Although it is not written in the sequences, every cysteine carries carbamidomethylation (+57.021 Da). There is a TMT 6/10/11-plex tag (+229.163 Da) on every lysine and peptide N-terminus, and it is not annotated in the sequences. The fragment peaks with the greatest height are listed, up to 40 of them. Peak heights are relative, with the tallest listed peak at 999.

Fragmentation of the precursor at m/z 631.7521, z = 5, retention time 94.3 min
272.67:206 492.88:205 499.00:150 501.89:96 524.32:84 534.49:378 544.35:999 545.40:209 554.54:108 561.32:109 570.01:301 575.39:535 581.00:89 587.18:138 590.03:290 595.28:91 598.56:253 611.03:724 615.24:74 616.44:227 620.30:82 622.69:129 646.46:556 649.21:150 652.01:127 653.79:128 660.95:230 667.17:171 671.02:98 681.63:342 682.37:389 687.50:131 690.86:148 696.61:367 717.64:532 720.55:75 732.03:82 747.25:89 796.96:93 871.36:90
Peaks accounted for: 544.35 (y3 +PAK), 615.24 (y4 +A), 499.00 (y9(2+)), 534.49 (y10(2+) +A), 570.01 (y11(2+) +A), 671.02 (y13(2+) +TT), 561.32 (b3 +AFL), 747.25 (b5 +AD), 611.03 (b10(2+)), 545.40 (y3 M+1)
Best match: AFLADPSAFAAAAPAAAATTAAPAAAAAPAK - 0.90
PTMs: only the fixed ones; Elemental formula: C138[13C]8H230N34[15N]2O41; Mass error: +0.4 ppm; Matched intensity: 34%; Bond coverage: 9 of 30; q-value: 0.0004; Precursor neutral mass: 3153.724 Da; Residues the ladder does not order: A1-L3, A4-D5, P6-A10, A11-A18, P23-A27, P29-K31

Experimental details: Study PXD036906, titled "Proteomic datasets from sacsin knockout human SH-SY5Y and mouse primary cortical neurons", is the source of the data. Species of origin: Mus musculus. Protein cleavage by trypsin. Spectra were acquired by CID fragmentation. Fragments were measured at unit resolution, so match them within 0.5 m/z.